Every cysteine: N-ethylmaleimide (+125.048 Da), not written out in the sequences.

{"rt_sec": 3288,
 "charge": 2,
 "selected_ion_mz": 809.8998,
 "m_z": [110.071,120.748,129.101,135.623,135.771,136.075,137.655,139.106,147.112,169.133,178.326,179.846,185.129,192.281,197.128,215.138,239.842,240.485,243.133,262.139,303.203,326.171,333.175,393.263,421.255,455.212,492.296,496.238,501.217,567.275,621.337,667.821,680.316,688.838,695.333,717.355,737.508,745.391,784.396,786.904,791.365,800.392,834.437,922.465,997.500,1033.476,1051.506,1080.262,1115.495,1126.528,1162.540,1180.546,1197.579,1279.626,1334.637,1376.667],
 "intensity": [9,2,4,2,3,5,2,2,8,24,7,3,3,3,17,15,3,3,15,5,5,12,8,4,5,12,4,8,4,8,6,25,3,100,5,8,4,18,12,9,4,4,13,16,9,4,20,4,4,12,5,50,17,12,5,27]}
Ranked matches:
1. LEPVEEINQAYADK [99%]
Theoretical neutral mass: 1617.7886 Da | Precursor error: -2.2 ppm | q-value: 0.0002
Annotation: y1-H2O 129.101, Y immonium 136.075, y1 147.112, int. PV-CO 169.133, int. PV 197.128, a2 215.138, b2 243.133, y2 262.139, int. EPV 326.171, y3 333.175, int. EPVE 455.212, y4 496.238, y5 567.275, y12-NH3^2 680.316, y12^2 688.838, y6 695.333, y7-H2O 791.365, y8 922.465, y9 1051.506, y10-H2O 1162.540, y10 1180.546, y12 1376.667
Probably co-isolated: LAVHAEYPFTADGVK/2 at m/z 809.42, with b2 185.129, y3 303.203, b4 421.255, b6 621.337, b7 784.396, y8 834.437, y9 997.500, y11 1197.579, y12 1334.637

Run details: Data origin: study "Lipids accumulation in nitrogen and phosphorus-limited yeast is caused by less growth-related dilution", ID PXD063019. The study covers Yarrowia lipolytica and Rhodotorula toruloides. Conditions of this sample: strain: IFO0880; material: cells; method: label-free data-dependent acquisition, Orbitrap Fusion Lumos. Proteins were subjected to digestion with trypsin. Method used for fragmentation: HCD.